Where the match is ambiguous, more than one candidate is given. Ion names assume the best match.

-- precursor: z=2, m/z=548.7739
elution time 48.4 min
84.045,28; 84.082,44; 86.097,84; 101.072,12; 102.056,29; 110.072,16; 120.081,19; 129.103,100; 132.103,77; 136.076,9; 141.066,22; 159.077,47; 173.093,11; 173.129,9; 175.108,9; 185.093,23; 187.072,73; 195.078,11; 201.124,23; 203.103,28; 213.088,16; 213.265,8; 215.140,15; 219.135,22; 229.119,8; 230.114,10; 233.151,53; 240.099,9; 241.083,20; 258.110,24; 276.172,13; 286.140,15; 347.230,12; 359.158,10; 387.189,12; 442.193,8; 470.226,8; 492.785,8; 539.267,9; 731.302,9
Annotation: {"y1": 132.103, "y2": 233.151, "b2": 187.072, "b3": 258.110, "b4": 359.158, "y2-H2O": 215.140, "b3-H2O": 240.099, "b5-H2O": 442.193, "a2": 159.077, "a3": 230.114, "int. AT": 173.093, "int. TT-CO": 175.108, "int. TT-H2O": 185.093, "int. TT": 203.103, "imm. E-H2O": 84.045, "imm. L/I": 86.097, "imm. E": 102.056}
Peptide matches:
#1 GEATTTTTTTL [99%]
Modifications: none
Molecular formula: C44H77N11O21
Precursor error: +3.4 ppm
Bonds covered: 5 of 10
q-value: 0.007
Neutral mass: 1095.533 Da

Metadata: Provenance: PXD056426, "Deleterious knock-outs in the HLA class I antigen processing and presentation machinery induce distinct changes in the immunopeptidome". The origin of the sample is Homo sapiens. The study examines how knocking out single genes of the HLA class I antigen processing and presentation machinery (B2M, TAP1, TAP2, TAPBP, IRF2, PDIA3, ERAP1, GANAB, SPPL3, CANX, CALR) in isogenic HAP1 cells changes the presented immunopeptidome compared with wild type cells. Three biological replicates per clone were immunoprecipitated for HLA-I peptides and measured by DDA and DIA, alongside shotgun proteomics. HLA-I complexes immunoprecipitated with cross-linked W6/32 antibody from 10^8 cells, C18 desalting, iRT spike-in; Easy-nLC 1200 with 450 mm C18 column, 120 min gradient, Q Exactive HF-X, DDA Top20 and DIA. The sample: strain: HAP1; material: cultured cells; extract: HLA class I immunopeptides (W6/32 immunoprecipitation). Proteolytic digestion was not part of the sample preparation. The fragmentation method was HCD.